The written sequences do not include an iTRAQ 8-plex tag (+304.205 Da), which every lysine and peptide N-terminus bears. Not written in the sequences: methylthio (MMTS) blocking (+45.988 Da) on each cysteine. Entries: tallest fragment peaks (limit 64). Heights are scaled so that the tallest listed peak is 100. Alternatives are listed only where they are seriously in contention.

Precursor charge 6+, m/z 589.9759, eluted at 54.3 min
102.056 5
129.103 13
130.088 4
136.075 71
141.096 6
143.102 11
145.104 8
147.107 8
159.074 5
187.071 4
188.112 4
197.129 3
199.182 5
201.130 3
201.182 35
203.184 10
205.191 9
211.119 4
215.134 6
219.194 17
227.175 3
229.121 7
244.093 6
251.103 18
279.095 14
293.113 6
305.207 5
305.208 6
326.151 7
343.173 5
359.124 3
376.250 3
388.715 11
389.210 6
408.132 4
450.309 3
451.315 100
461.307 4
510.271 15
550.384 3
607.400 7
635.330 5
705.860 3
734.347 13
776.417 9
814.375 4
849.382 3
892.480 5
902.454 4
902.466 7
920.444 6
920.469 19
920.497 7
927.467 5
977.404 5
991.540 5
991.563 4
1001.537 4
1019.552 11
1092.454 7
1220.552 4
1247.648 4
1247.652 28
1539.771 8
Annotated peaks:
  451.32 y1 +K
  550.38 y2 +V
  607.40 y3 +G
  461.31 b1 +R
  776.42 b4 +AED
  388.72 b4++
  920.47 b6 +GS
  1019.55 b7 +V
  510.27 b7++
  1247.65 b9 +ID
  705.86 b10++ +Y
  1539.77 b11 +E
  902.47 b6-H2O
  1001.54 b7-H2O
  892.48 a6
  991.54 a7
  159.07 int DA-CO
  187.07 int DA
  199.18 int LI-CO
  227.18 int LI
  244.09 int DQ
  251.10 int DY-CO
  279.10 int DY
  293.11 int YE
  343.17 int DAR
  136.08 imm Y
  305.21 cleaved tag
Top hit: RAEDGSVIDYELIDQDARDLYDAGVK
Confidence: high, 90%
Formula: C139[13C]14H244N40[15N]2O53
Monoisotopic mass: 3533.8099 Da
Mass error: +0.5 ppm
Share of listed intensity explained: 60%
Bond coverage: 10 of 25
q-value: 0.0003
Protein's organism: Homo sapiens
Precursor neutral mass: 3533.812 Da

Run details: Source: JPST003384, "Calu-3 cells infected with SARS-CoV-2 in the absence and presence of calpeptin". Sample organism: Homo sapiens. Sample details: strain: Calu-3; material: cells. The digesting enzyme was trypsin. Spectrometer: TripleTOF 5600.